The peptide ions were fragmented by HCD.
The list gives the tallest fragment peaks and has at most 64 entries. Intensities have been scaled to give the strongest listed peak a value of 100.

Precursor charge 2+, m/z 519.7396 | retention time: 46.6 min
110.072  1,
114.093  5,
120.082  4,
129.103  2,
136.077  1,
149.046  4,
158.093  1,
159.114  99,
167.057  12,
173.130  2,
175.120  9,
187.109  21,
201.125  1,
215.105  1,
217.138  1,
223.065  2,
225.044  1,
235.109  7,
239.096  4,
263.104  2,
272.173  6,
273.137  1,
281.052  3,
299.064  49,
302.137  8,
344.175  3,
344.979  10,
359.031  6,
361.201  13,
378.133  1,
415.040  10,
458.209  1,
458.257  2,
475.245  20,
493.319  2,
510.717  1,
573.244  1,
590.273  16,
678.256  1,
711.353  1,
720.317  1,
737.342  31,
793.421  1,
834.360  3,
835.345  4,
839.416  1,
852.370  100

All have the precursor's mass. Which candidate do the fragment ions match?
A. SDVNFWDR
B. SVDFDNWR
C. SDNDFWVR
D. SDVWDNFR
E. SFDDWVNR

Answer: B
Count the b and y ions that match: 3 for A, 8 for B, 1 for C, 3 for D and 2 for E.

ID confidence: confident
Labelled peaks:
| m/z | ion |
|---|---|
| 852.370 | y6 |
| 159.114 | a2 |
| 737.342 | y5 |
| 187.109 | b2 |
| 475.245 | y3 |
| 590.273 | y4 |
| 361.201 | y2 |
| 175.120 | y1 |
| 302.137 | b3 |
| 235.109 | int DF-CO |
| 835.345 | y6-NH3 |
| 120.082 | immonium F |
| 834.360 | y6-H2O |
| 344.175 | y2-NH3 |
| 263.104 | int DF |
| 720.317 | y5-NH3 |
| 158.093 | y1-NH3 |
| 215.105 | int VD |
| 573.244 | y4-NH3 |
| 378.133 | int DFD |